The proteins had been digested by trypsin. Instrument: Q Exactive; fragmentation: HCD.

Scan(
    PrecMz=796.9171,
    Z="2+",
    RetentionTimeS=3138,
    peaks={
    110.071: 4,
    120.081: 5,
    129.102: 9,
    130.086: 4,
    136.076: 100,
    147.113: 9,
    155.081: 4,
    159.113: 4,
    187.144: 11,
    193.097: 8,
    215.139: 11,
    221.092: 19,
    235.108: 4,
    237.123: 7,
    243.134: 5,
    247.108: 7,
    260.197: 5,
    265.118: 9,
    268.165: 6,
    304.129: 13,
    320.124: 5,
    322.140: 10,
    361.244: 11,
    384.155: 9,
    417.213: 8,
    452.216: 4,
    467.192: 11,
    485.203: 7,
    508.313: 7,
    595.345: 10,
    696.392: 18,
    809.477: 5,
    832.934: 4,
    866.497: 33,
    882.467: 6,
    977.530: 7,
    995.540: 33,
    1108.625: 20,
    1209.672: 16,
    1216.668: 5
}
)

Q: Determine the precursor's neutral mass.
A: M = (m/z − 1.00728) × 2 = 1591.820 Da.

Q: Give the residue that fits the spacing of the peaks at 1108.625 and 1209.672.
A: Observed difference: 101.047. Matching residue: threonine (T). Residue mass: 101.048.

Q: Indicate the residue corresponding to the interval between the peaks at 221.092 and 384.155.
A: The match is tyrosine (Y): gap 163.063, residue mass 163.063.

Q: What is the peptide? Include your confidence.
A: YGYTLEGITSFTLK (firm, 99%)

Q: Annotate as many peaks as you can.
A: immonium F = 120.081, y1-H2O = 129.102, y1-NH3 = 130.086, immonium Y = 136.076, y1 = 147.113, TL-CO internal = 187.144, a2 = 193.097, TL internal = 215.139, b2 = 221.092, SF internal = 235.108, YT-CO internal = 237.123, LE internal = 243.134, YT-H2O internal = 247.108, y2 = 260.197, YT internal = 265.118, GYT-H2O internal = 304.129, GYT internal = 322.140, y3 = 361.244, b3 = 384.155, b4-H2O = 467.192, b4 = 485.203, y4 = 508.313, y5 = 595.345, y6 = 696.392, y7 = 809.477, y8 = 866.497, y9-H2O = 977.530, y9 = 995.540, y10 = 1108.625, y11 = 1209.672

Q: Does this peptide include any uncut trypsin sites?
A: There are none.